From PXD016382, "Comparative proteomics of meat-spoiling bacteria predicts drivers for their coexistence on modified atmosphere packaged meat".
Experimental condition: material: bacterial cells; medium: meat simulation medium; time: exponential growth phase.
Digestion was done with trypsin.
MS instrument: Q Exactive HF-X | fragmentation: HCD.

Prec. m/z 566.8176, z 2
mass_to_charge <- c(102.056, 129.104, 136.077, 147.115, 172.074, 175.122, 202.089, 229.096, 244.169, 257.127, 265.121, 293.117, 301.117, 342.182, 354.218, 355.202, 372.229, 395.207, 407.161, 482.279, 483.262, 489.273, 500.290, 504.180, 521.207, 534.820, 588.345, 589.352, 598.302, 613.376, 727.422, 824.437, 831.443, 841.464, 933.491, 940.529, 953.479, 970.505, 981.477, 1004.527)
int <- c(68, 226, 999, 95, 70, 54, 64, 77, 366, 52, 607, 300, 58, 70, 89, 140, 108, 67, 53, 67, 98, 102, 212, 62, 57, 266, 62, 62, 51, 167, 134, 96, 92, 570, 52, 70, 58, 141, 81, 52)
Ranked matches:
  KAQEAVLAM(+15.99)R (prob. 90%)
PTMs: oxidation on M9; Molecular formula: C47H85N15O15S; Calculated mass: 1131.6070 Da; Mass error: +12.0 ppm; Bond coverage: 3 of 9; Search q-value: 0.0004; Precursor neutral mass: 1131.621 Da; Order not shown by the fragments: Q3-M9
Identified fragments:
- imm E, 102.06
- y1, 175.12
- y8, 933.49
- y9, 1004.53